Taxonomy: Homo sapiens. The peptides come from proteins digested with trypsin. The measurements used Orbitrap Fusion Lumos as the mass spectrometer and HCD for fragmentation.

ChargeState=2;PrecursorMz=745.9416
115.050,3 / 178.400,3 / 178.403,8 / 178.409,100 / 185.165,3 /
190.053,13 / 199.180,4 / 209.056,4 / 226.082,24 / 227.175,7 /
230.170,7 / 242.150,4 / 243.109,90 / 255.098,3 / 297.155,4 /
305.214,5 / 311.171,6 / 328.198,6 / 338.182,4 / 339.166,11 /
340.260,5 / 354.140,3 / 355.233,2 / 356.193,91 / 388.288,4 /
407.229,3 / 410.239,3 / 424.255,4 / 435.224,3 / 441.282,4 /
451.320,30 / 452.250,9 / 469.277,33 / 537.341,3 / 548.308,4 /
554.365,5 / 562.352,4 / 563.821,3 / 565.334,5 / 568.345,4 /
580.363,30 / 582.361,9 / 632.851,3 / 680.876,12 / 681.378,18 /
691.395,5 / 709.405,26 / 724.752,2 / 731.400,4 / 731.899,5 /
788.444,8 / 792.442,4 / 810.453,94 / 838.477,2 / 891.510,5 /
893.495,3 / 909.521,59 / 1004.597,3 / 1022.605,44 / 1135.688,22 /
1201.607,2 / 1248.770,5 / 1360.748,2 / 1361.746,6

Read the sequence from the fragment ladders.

The precursor ion at m/z 745.9416 carries charge 2+, so its neutral mass is 1489.869 Da.

y series, reading in from the C-terminus, initial value water plus a proton (19.018):
y1 451.320: +432.302 = K(+304.21)
y2 580.363: +129.043 = E
y3 709.405: +129.042 = E
y4 810.453: +101.048 = T
y5 909.521: +99.068 = V
y6 1022.605: +113.084 = L/I
y7 1135.688: +113.083 = L/I
y8 1248.770: +113.082 = L/I
MH+ minus the last y ion: 242.11 = a gap (could be N + Q, in either order)

From the N-terminus, the b series, with one proton (1.007) as its origin:
b2 243.109: +242.102 = a gap (could be N + Q, in either order)
b3 356.193: +113.084 = L/I
b4 469.277: +113.084 = L/I
b5 582.361: +113.084 = L/I

Together the steps give <gap 242.102>LLLVTEEK[TMTpro], with each open stretch written as its mass. L stands for leucine or isoleucine, which have the same mass.

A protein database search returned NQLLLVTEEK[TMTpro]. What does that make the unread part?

NQ accounts for the 242.102 gap (calc. 242.102).
Calculated mass 1489.868 Da; observed 1489.869 Da.

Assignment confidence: 99%
Labelled peaks:
| m/z | ion |
|---|---|
| 199.180 | internal LL-CO |
| 226.082 | b2-NH3 |
| 227.175 | internal LL |
| 242.150 | internal QL |
| 243.109 | b2 |
| 305.214 | cleaved tag |
| 328.198 | a3 |
| 338.182 | b3-H2O |
| 339.166 | b3-NH3 |
| 340.260 | internal LLL |
| 355.233 | internal QLL |
| 356.193 | b3 |
| 441.282 | a4 |
| 451.320 | y1 |
| 452.250 | b4-NH3 |
| 469.277 | b4 |
| 554.365 | a5 |
| 562.352 | y2-H2O |
| 565.334 | b5-NH3 |
| 568.345 | y7++ |
| 580.363 | y2 |
| 582.361 | b5 |
| 691.395 | y3-H2O |
| 709.405 | y3 |
| 792.442 | y4-H2O |
| 810.453 | y4 |
| 891.510 | y5-H2O |
| 909.521 | y5 |
| 1004.597 | y6-H2O |
| 1022.605 | y6 |
| 1135.688 | y7 |
| 1248.770 | y8 |